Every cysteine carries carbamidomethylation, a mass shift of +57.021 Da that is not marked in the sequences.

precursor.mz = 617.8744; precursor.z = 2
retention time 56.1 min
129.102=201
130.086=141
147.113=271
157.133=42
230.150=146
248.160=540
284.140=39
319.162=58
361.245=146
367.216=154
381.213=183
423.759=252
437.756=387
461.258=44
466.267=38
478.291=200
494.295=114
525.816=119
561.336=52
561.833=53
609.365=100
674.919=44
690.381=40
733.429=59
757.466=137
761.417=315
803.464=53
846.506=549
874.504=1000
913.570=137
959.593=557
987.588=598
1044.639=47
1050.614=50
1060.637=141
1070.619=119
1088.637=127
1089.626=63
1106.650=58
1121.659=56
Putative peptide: LAHRPWLITK
Assignment confidence: 99%
Modified residues: none; Molecular formula: C59H95N17O12; Explained intensity: 89%; Backbone bonds with an ion: 8 of 9; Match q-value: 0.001; Precursor neutral mass: 1233.734 Da; Specificity: one end was not made by the enzyme; Stretches of unproven order: P5-W6
Ions assigned: y1-H2O 129.102, y1-NH3 130.086, y1 147.113, a2 157.133, y2-H2O 230.150, y2 248.160, internal PW 284.140, y3 361.245, b6++ 381.213, b7++ 437.756, b4-NH3 461.258, b4 478.291, b8++ 494.295, y8++ 525.816, y9++ 561.336, y9++ isotope 561.833, p-NH3++ 609.365, a6 733.429, y6 757.466, b6 761.417, a7 846.506, b7 874.504, y7 913.570, a8 959.593, b8 987.588, y8 1050.614, a9 1060.637, b9-H2O 1070.619, b9 1088.637, y9 1121.659

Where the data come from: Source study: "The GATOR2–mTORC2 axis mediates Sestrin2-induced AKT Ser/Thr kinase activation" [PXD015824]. Biological source: Homo sapiens. Experimental condition: strain: HepG2; material: cell lysate; extract: anti-Flag pull-down; time: 24 h after adenovirus. Protein cleavage by trypsin. The spectra come from Orbitrap Fusion, and fragmentation was by HCD.